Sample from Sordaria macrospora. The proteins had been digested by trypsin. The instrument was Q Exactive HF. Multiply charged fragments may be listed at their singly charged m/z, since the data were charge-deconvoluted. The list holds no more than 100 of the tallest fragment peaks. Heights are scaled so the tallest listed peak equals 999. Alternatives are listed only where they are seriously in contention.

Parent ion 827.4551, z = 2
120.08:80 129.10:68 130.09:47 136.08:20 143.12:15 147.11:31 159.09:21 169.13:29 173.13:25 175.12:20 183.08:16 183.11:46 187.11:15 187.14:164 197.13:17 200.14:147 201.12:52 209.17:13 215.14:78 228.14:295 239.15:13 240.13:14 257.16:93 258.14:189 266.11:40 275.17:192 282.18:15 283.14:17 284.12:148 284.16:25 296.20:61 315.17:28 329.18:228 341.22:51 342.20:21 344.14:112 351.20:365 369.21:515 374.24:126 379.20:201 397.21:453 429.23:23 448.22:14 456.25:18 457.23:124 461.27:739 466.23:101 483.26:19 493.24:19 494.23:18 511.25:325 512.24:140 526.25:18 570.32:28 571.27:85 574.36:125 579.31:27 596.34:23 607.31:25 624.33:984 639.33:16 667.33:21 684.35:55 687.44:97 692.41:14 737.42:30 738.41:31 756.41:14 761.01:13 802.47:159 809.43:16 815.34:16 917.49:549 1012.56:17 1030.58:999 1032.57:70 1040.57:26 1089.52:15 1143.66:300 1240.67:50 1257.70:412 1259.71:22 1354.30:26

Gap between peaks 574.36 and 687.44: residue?
The spacing of 113.08 matches leucine or isoleucine (L/I), whose residue mass is 113.08.

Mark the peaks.
147.11 (y1+ +K); 275.17 (y2+ +Q); 374.24 (y3+ +V); 461.27 (y4+ +S); 574.36 (y5+ +I); 687.44 (y6+ +L); 802.47 (y7+ +D); 917.49 (y8+ +D); 1030.58 (y9+ +L); 1143.66 (y10+ +I); 1257.70 (y11+ +N); 183.08 (b2+ +[Gln->pyro-Glu]-QA); 284.12 (b3+ +T); 397.21 (b4+ +I); 511.25 (b5+ +N); 624.33 (b6+ +I); 737.42 (b7+ +L); 129.10 (y1-H2O+); 130.09 (y1-NH3+); 257.16 (y2-H2O+); 258.14 (y2-NH3+); 1012.56 (y9-H2O+); 1240.67 (y11-NH3+); 266.11 (b3-H2O+); 379.20 (b4-H2O+); 493.24 (b5-H2O+); 494.23 (b5-NH3+); 607.31 (b6-NH3+); 369.21 (a4+); 483.26 (a5+); 596.34 (a6+); 173.13 (int. IS-CO); 183.11 (int. IS-H2O); 187.11 (int. SV); 187.14 (int. TI-CO); 197.13 (int. TI-H2O); 200.14 (int. IN-CO); 201.12 (int. IS); 215.14 (int. TI); 228.14 (int. IN); 315.17 (int. SVQ); 329.18 (int. TIN); 341.22 (int. INI); 342.20 (int. ILD); 344.14 (int. LDD); 429.23 (int. DLIS); 457.23 (int. ILDD)

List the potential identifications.
1. [Gln->pyro-Glu]-QATINILDDLISVQK [99%]

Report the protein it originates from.
TATA-binding protein interacting (TIP20) domain-containing protein (SMACR_07972, A0A8S8ZMD9), residues 543 to 557.

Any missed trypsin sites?
None present.

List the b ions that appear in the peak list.
b2, b3, b4, b5, b6 and b7.

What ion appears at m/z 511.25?
m/z 511.25 corresponds to b5+, i.e. the first 5 residues (QATIN), charge 1+.